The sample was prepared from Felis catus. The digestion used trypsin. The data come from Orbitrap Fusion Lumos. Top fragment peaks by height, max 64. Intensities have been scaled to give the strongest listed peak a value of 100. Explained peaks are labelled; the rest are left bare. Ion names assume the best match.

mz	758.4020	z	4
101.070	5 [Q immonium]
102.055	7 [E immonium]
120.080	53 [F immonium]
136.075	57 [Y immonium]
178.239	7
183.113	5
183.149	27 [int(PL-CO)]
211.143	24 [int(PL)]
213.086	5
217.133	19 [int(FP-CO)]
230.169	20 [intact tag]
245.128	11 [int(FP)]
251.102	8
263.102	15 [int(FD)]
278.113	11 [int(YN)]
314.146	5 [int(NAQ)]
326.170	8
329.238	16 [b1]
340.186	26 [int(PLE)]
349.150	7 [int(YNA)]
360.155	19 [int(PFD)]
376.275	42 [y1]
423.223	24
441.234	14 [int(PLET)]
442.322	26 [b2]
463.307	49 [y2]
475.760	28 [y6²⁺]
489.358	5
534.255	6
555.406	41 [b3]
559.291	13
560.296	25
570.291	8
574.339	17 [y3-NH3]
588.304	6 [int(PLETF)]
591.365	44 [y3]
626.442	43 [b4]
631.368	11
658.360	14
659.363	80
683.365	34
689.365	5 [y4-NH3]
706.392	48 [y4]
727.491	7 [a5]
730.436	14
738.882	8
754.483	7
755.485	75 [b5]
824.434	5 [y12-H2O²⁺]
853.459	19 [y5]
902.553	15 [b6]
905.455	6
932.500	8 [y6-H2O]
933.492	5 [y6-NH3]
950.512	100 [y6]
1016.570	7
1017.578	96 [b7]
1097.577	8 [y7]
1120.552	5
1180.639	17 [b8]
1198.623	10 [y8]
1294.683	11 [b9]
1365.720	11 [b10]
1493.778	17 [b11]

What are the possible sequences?
[+229.1629]-VILAEFDYNAQPLETFPFDQSK[+229.1629] [0.99]

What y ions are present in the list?
y1, y2, y3, y4, y5, y6, y7 and y8.